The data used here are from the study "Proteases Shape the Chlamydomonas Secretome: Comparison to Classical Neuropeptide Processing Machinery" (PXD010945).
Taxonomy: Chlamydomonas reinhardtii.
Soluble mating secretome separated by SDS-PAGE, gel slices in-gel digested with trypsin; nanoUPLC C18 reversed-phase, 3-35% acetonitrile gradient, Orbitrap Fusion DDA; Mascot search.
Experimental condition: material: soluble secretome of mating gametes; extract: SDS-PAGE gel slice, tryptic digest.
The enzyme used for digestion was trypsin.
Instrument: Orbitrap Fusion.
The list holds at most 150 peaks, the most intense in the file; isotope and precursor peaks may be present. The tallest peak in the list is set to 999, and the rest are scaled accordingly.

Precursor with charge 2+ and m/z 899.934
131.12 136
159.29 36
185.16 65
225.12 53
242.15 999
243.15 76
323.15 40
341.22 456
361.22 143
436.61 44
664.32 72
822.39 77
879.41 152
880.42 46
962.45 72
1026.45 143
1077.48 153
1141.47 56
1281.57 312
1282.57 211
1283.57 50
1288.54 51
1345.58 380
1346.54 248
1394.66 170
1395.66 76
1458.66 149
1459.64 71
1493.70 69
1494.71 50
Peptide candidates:
- LQVIGFDM[Oxidation]GGTSTDVSR	very high
Theoretical neutral mass: 1797.8567 Da
Share of listed intensity explained: 78%
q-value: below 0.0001
From protein: 5-oxoprolinase (CHLRE_07g325748v5, A0A2K3DJF9)
Residues: 332-348
Organism: Chlamydomonas reinhardtii
Neutral mass: 1797.853 Da
Assignments:
361.22 y3
664.32 y6
822.39 y8
879.41 y9
1026.45 y10
1141.47 y11
1288.54 y12
1345.58 y13
1458.66 y14
242.15 b2
341.22 b3
962.45 y10-CH4SO
1077.48 y11-CH4SO
1281.57 y13-CH4SO
225.12 b2-NH3
243.15 b2 iso1
880.42 y9 iso1
1282.57 y13-CH4SO iso1
1283.57 y13-CH4SO iso2